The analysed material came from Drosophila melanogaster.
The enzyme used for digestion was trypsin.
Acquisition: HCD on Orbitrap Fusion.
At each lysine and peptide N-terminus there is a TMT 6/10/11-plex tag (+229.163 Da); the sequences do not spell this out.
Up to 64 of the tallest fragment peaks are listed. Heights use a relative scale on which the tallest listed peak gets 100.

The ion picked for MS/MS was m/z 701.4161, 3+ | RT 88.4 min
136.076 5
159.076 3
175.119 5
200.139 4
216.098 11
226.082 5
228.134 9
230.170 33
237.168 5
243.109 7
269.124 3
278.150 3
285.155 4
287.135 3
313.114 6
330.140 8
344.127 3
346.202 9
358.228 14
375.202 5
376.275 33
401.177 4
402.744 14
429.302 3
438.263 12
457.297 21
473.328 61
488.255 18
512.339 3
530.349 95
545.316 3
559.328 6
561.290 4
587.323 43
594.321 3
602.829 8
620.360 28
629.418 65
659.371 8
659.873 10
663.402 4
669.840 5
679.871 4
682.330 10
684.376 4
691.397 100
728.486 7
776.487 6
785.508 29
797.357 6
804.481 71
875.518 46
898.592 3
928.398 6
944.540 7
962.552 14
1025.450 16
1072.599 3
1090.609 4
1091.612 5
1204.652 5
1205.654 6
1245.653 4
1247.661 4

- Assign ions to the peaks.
  y1+ +K (376.275), y2+ +P (473.328), y2++ (237.168), y3+ +G (530.349), y4+ +V (629.418), y5+ +V (728.486), y6+ +G (785.508), y7+ +L (898.592), b1+ +Q (358.228), b2+ +V (457.297), b3+ +Y (620.360), b4+ +A (691.397), b5+ +I (804.481), b6+ +A (875.518), b7+ +S (962.552), b8+ +Q (1090.609), b9+ +N (1204.652), y3-H2O+ (512.339), b7-H2O+ (944.540), b8-H2O+ (1072.599), a2+ (429.302), a4+ (663.402), a5+ (776.487), int(AS) (159.076), int(NL-CO) (200.139), int(SQ) (216.098), int(NL) (228.134), int(QN) (243.109), int(ASQ-H2O) (269.124), int(NLG) (285.155), int(ASQ) (287.135), int(SQN) (330.140), int(ASQN) (401.177), Y immonium (136.076), intact tag (230.170), b8+ isotope (1091.612), b9+ isotope (1205.654)

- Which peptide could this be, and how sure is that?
  QVYAIASQNLGVVGPK
Estimated confidence: 99%
Could also be: none

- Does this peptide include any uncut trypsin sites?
  None were missed.

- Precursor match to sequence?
  Calculation gives m/z 701.4173, hence an error of -1.7 ppm.

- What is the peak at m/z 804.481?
  The ion b5+ gives the peak at m/z 804.481; it corresponds to the first 5 residues (QVYAI), charge 1+.